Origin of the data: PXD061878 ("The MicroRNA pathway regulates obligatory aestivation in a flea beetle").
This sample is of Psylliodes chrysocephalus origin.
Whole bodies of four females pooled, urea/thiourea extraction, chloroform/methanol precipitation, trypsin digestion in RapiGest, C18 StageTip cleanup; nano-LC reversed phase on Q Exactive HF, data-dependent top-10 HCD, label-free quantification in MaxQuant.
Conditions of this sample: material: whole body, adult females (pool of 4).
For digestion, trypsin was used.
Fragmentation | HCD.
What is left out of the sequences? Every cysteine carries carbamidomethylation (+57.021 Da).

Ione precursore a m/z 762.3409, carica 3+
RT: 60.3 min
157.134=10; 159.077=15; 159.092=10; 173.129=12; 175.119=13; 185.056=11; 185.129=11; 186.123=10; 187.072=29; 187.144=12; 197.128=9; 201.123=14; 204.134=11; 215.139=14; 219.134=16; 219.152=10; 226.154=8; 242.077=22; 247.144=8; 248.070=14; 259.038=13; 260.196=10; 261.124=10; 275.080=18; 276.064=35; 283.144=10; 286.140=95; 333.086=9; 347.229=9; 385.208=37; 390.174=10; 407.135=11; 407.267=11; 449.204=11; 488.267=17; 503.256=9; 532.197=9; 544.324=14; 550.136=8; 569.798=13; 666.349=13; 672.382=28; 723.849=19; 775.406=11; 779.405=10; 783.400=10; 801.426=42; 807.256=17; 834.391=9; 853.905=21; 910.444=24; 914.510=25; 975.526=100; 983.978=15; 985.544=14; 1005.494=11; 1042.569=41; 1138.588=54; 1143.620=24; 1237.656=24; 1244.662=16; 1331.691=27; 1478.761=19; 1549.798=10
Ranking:
1. DCGGCWAFSTTGAIEGAHFIK (confidence 0.99)
Chemical formula: C100H145N27O31S2 | Bond coverage: 16 of 20 | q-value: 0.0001 | Protein match: Uncharacterized protein (PSYICH_LOCUS13381, A0A9P0GET6) | Species: Psylliodes chrysocephalus | Precursor neutral mass: 2284.001 Da
What each peak is:
260.20  y2
407.27  y3
204.13  y3++
544.32  y4
672.38  y6
801.43  y7
914.51  y8
985.54  y9
1042.57  y10
1143.62  y11
1244.66  y12
1331.69  y13
666.35  y13++
1478.76  y14
1549.80  y15
775.41  y15++
276.06  b2
333.09  b3
550.14  b5
807.26  b7
248.07  a2
275.08  int CGG
159.09  imm(W)